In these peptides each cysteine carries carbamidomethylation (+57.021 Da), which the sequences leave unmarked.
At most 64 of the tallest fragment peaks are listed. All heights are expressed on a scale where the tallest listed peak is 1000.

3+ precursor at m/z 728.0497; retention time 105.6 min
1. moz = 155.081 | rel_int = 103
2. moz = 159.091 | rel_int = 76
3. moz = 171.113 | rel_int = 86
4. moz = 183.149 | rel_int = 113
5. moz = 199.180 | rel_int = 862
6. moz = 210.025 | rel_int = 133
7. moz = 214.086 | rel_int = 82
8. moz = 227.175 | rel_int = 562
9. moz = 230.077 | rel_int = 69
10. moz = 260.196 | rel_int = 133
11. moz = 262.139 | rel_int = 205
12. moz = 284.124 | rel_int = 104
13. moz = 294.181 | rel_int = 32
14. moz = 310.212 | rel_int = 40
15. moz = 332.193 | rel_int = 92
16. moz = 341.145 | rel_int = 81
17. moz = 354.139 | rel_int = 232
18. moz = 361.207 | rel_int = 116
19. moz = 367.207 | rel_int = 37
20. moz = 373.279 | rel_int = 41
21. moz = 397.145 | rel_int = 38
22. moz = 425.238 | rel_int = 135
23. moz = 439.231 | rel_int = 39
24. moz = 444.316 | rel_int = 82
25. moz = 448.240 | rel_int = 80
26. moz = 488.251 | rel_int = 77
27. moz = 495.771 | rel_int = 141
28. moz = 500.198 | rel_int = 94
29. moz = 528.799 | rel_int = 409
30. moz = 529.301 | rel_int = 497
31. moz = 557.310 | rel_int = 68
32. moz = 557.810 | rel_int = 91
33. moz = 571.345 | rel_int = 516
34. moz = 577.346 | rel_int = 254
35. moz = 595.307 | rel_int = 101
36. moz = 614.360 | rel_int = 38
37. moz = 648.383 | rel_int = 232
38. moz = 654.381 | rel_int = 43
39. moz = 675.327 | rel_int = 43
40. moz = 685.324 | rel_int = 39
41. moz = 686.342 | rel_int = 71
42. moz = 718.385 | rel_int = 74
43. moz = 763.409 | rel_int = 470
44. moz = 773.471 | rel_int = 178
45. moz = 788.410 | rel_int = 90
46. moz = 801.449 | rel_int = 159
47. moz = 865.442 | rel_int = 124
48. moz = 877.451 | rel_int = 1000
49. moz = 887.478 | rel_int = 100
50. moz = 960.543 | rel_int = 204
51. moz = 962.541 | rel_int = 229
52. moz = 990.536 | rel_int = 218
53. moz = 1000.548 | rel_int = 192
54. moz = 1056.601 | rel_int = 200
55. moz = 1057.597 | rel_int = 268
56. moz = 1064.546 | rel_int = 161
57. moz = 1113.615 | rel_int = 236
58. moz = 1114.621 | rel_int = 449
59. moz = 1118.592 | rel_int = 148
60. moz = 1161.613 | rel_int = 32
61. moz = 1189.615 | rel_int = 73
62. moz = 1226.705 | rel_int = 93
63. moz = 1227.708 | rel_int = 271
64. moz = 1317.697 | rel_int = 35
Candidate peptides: {"[-17.0265]-QVRPIADNLQAQFM[+15.9949]PLVDK": "almost certain"}
Explained intensity: 41%; Cleavages seen: 12 of 18; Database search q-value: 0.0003
Fragment ions: y2+ (262.139); int. PLV (310.212); y3+ (361.207); b3+ (367.207); int. PLVD (425.238); b8++ (439.231); y8-H2O++ (488.251); b9++ (495.771); y5+ (571.345); b5+ (577.346); b6+ (648.383); y6-CH4SO+ (654.381); y6+ (718.385); b7+ (763.409); y7-CH4SO+ (801.449); y7+ (865.442); b8+ (877.451); a9+ (962.541); b9+ (990.536); y9-CH4SO+ (1000.548); y9+ (1064.546); b10+ (1118.592); b12+ (1317.697)

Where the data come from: Material from Salmo salar was analysed. Sample conditions: material: blood plasma. Proteins were proteolysed with trypsin. Acquired on Q Exactive.